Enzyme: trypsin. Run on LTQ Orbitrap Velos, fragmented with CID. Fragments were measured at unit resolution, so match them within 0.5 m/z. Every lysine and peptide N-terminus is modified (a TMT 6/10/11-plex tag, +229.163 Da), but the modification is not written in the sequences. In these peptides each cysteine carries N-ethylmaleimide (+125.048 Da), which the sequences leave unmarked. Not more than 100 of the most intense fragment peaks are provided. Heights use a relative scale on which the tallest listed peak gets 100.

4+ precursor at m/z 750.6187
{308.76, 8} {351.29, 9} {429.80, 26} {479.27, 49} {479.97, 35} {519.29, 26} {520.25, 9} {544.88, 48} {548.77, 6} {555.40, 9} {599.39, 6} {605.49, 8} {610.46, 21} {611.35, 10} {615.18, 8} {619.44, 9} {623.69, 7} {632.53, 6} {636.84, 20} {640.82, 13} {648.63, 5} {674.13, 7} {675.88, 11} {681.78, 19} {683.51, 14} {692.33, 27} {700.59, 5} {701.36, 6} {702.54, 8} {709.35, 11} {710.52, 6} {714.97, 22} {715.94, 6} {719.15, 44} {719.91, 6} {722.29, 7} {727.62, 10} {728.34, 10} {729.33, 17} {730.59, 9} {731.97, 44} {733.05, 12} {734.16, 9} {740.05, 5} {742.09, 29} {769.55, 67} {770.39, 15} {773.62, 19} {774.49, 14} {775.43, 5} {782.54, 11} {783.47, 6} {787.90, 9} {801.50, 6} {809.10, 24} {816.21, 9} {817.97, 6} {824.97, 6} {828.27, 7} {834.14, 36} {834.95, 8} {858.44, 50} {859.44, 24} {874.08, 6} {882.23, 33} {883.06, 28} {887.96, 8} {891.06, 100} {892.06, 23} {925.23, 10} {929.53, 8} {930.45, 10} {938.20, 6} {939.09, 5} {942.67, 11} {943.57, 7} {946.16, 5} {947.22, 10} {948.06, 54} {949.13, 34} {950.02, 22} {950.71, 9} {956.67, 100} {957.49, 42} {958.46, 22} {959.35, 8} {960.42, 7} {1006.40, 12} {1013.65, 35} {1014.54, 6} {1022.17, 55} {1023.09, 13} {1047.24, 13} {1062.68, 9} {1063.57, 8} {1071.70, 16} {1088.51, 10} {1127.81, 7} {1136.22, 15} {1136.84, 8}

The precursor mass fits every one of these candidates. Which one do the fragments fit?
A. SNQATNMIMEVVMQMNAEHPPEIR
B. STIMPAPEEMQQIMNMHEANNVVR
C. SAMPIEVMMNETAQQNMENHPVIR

C fits best. Totals of matched b and y ions: 4 for A, 5 for B and 19 for C.

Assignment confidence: 99%
Peak identities:
b3 519.29
b3+i 520.25
y9^2 555.40
y10^2 619.44
y11^2 683.51
y12^2 719.15
b5 729.33
y13^2 769.55
b12^2 782.54
b13-H2O^2 809.10
b13^2 817.97
y14^2 834.14
b6 858.44
b6+i 859.44
b14^2 882.23
y15^2 891.06
b15^2 946.16
y16^2 956.67
y17^2 1022.17
y18^2 1071.70
b8 1088.51
y19^2 1136.22